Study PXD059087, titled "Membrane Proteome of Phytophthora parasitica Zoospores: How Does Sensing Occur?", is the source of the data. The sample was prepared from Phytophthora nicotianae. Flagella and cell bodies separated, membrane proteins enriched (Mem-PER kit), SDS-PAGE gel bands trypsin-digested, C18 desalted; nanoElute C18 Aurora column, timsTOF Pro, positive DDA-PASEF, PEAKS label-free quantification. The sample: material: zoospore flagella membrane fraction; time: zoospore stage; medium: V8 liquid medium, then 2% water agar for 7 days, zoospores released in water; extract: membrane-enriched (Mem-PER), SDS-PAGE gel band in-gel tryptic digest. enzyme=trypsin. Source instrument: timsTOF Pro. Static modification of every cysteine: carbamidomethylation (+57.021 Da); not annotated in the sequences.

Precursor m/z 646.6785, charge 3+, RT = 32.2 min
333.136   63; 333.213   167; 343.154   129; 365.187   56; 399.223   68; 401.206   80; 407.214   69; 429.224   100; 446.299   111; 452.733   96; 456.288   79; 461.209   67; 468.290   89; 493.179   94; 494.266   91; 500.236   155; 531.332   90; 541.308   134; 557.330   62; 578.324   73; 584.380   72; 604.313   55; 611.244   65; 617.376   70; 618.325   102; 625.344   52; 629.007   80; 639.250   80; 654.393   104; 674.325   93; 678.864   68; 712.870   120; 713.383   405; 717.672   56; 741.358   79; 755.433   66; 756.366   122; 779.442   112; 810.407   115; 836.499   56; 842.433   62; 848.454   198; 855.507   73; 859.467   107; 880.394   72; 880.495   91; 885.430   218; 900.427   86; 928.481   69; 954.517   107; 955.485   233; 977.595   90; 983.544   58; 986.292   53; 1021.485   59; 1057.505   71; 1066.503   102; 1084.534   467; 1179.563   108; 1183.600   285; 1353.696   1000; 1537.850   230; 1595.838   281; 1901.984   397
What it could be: {"ELTGLAGIVEADN(deam)HALSVK": 0.95}
Modified residues: deamidation on N13
Molecular formula: C84H140N22O30
Share of listed intensity explained: 40%
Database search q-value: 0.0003
Precursor neutral mass: 1937.014 Da
Matched peaks:
333.213,y3
399.223,internal GIVE
401.206,b4
446.299,y4
654.393,y6
712.870,y14(2+)
755.433,b8
836.499,b9-18
848.454,y17(2+)
955.485,y9
983.544,b10
1066.503,y10-18
1084.534,y10
1183.600,y11
1353.696,y13
1537.850,y15